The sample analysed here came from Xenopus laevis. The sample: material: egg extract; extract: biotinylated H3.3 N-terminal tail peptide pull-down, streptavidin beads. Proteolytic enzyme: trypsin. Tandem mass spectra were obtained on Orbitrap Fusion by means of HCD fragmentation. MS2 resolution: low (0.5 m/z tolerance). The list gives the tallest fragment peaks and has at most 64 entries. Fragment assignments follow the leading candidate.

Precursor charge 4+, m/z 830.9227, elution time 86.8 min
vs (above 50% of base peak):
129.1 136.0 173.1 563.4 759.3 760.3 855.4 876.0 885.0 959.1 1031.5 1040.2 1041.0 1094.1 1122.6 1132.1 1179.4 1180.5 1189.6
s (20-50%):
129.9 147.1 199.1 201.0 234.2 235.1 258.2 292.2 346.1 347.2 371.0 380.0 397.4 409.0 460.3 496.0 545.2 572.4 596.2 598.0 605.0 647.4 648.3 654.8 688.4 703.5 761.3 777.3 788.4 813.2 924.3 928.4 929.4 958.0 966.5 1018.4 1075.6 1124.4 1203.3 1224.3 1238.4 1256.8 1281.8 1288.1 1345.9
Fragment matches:
y1 +K	147.1
y2 +S	234.2
y3 +L	347.2
y4 +I	460.3
y6 +GW	703.5
y9 +SLD	1018.4
y10 +G	1075.6
y18(2+)	1040.2
y23(2+)	1281.8
y28(3+)	1041.0
b2 +VT	201.0
b5 +YKA	563.4
b7 +PV	759.3
b7(2+)	380.0
b11(2+)	572.4
b17(2+)	928.4
y1-H2O	129.1
b3-H2O	346.1
b5-H2O	545.2
a2	173.1
y16(2+) or b16(2+)	885.0
immonium Y	136.0
Sequence: VTYKAPVPTGEVYFSESFDKGSLDGWILSK
Chance of being right: 99%
Other contenders: none close
Monoisotopic mass: 3319.6653 Da
Mass error: -1.1 ppm
Bonds covered: 13 of 29
Protein: Calnexin (canx.S, Q7ZXJ1)
Organism: Xenopus laevis